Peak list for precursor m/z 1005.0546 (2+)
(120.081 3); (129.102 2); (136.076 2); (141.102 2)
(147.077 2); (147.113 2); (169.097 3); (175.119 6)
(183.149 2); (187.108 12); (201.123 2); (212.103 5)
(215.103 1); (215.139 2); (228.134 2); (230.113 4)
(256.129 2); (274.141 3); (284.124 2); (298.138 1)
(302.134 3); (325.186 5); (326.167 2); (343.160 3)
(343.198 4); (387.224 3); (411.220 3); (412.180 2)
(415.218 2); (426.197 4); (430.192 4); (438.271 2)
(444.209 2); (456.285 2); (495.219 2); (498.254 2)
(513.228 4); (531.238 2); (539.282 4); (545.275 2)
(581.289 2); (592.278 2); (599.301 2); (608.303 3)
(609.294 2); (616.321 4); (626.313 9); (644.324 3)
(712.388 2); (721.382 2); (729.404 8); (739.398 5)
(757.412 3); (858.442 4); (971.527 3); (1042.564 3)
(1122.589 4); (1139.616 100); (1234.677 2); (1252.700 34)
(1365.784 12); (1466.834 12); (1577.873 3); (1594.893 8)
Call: ISN(deam)VQTIIPALELANQQR
Confidence in the match: 98%
Formula: C87H149N25O29; Precursor mass error: -0.3 ppm; Bonds covered: 13 of 17; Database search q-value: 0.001
Interpreted peaks: 175.119 (y1); 545.275 (y4); 616.321 (y5); 729.404 (y6); 858.442 (y7); 971.527 (y8); 1042.564 (y9); 1139.616 (y10); 1252.700 (y11); 1365.784 (y12); 1466.834 (y13); 1594.893 (y14); 201.123 (b2); 415.218 (b4); 644.324 (b6); 757.412 (b7); 1122.589 (y10-NH3); 1577.873 (y14-NH3); 298.138 (b3-H2O); 626.313 (b6-H2O); 739.398 (b7-H2O); 387.224 (a4); 141.102 (int PA-CO); 169.097 (int PA); 187.108 (int N(deam)V-CO); 212.103 (int QT-H2O); 215.103 (int N(deam)V); 215.139 (int TI); 228.134 (int VQ); 230.113 (int QT); 284.124 (int SN(deam)V-H2O); 302.134 (int SN(deam)V); 325.186 (int QTI-H2O); 343.160 (int N(deam)VQ); 343.198 (int QTI); 430.192 (int SN(deam)VQ); 444.209 (int N(deam)VQT); 456.285 (int QTII)

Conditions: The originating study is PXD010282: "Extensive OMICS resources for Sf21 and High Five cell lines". The study's record names Spodoptera frugiperda and Trichoplusia ni. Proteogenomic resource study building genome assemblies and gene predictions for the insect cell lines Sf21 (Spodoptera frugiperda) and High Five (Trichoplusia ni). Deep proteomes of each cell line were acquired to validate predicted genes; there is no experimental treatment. Digestion protease: trypsin. The software merged each recognised isotope cluster into one peak at charge 1.